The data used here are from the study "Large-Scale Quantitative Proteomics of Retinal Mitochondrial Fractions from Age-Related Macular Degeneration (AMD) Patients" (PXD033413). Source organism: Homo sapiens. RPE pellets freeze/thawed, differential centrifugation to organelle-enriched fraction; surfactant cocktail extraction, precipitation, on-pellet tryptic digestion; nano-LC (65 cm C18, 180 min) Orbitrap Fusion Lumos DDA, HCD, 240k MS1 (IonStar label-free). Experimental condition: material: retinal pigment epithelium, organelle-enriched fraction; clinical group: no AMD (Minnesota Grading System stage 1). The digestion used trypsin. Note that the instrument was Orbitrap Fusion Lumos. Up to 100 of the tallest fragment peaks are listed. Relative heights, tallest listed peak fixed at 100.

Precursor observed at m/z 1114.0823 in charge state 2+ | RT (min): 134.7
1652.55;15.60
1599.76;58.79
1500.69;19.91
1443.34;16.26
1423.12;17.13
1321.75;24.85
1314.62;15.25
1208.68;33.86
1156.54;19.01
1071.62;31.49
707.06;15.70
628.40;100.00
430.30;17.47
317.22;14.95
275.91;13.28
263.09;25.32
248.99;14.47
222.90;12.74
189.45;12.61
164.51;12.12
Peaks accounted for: b2 263.09 | y3 317.22 | y4 430.30 | y6 628.40 | y10 1071.62 | b10 1156.54 | y11 1208.68 | y12 1321.75 | b13 1500.69 | b14 1599.76
Plausible peptides:
1) MMITSQDVLHSWAVPTLGLK (0.90)
Modifications: none
Calculated mass: 2226.1541 Da
Share of listed intensity explained: 70%
Bonds covered: 8 of 19
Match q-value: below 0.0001
Organism: Homo sapiens
Order taken from the database: I3-V8, S11-A13, P15-T16, G18-K20